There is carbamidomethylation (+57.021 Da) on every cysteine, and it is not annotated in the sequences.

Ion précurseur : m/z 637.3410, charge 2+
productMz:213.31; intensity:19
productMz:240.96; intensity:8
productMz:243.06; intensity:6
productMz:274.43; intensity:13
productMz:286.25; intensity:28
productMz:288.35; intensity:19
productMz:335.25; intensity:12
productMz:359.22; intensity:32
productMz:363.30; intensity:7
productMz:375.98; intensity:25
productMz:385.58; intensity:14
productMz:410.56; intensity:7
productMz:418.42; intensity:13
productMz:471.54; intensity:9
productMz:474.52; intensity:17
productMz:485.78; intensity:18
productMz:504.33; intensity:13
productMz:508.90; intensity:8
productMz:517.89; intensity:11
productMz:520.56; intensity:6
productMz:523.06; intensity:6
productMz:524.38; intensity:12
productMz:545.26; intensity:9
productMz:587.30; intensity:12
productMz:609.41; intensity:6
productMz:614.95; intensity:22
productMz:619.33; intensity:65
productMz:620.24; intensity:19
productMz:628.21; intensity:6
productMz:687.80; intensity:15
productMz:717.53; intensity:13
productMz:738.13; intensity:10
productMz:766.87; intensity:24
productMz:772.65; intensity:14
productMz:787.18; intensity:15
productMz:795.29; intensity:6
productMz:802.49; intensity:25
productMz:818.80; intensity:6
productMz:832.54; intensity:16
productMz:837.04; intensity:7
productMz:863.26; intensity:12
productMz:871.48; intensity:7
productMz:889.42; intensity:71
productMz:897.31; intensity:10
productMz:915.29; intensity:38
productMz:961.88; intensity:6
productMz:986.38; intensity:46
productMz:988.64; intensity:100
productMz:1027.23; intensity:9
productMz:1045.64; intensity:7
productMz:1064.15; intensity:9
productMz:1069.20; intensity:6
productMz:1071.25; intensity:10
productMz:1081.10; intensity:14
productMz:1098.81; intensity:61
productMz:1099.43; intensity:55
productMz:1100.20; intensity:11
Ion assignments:
988.64: y9
889.42: y8
1099.43: b11
986.38: b10
915.29: b9
359.22: y3
286.25: b3
802.49: y7
288.35: y2
587.30: b6
897.31: b9-H2O
871.48: y8-H2O
628.21: prec-H2O²⁺
Putative IDs:
#1 DGIVSDSLQAIR (secure)
Modified residues: none | Calculated monoisotopic mass: 1272.6674 Da | Explained intensity: 42% | Backbone bonds with an ion: 7 of 11 | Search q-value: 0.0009 | Source protein: Protein arginine methyltransferase NDUFAF7 (Os01g0588800, A0A0P0V4L9) | Protein positions: 372-383 | Protein's organism: Oryza sativa | Order not fixed by the main ion series: D1-I3, S7-Q9

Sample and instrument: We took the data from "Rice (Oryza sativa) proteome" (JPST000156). Source organism: Oryza sativa. Conditions of this sample: material: undifferentiated cultured cells; extract: tryptic digest; fraction: SCX fraction 2. Proteolysis: trypsin. Instrument used: LTQ Orbitrap. The fragment scans are low resolution (about ±0.5 m/z).